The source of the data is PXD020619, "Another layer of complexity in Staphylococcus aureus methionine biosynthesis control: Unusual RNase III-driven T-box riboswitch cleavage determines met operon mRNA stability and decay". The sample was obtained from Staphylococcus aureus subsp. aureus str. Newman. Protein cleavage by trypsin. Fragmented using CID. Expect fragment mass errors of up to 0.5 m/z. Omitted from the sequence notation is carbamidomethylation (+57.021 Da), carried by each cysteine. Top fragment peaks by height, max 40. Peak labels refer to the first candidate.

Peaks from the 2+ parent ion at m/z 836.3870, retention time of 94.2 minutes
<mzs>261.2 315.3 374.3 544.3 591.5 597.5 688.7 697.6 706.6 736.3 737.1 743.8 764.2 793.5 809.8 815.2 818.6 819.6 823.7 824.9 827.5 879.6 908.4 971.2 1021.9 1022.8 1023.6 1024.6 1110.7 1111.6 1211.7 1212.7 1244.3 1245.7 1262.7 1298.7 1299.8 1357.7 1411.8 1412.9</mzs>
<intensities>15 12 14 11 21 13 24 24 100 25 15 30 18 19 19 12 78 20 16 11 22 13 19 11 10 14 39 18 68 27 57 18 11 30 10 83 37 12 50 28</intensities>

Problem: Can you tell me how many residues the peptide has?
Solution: Peptide length = 14 residues.

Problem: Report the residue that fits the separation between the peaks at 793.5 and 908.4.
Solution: Delta = 114.9; match: aspartate (D) (residue mass 115.0).

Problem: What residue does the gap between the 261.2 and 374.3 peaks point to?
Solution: Observed difference: 113.1. Matching residue: leucine or isoleucine (L/I). Residue mass: 113.1.

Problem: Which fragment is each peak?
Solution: y2 +CK[Label:13C(6)15N(2)] (315.3) | y4 +YI (591.5) | y5 +D (706.6) | y6 +S (793.5) | y7 +D (908.4) | y8 +D (1023.6) | y9 +S (1110.7) | y10 +T (1211.7) | y11 +S (1298.7) | y12 +L (1411.8) | b2 +FI (261.2) | b3 +L (374.3) | b8 (879.6) | b12 (1357.7) | y10-H2O^2+ (597.5) | y12-H2O^2+ (697.6) | b5-H2O (544.3) | parent-H2O^2+ (827.5) | y8 M+1 (1024.6) | y9 M+1 (1111.6) | y10 M+1 (1212.7) | y11 M+1 (1299.8) | y12 M+1 (1412.9)

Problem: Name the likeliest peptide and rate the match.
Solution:
- FILSTSDDSDYICK[Label:13C(6)15N(2)]	0.99

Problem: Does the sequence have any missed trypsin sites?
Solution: It has none.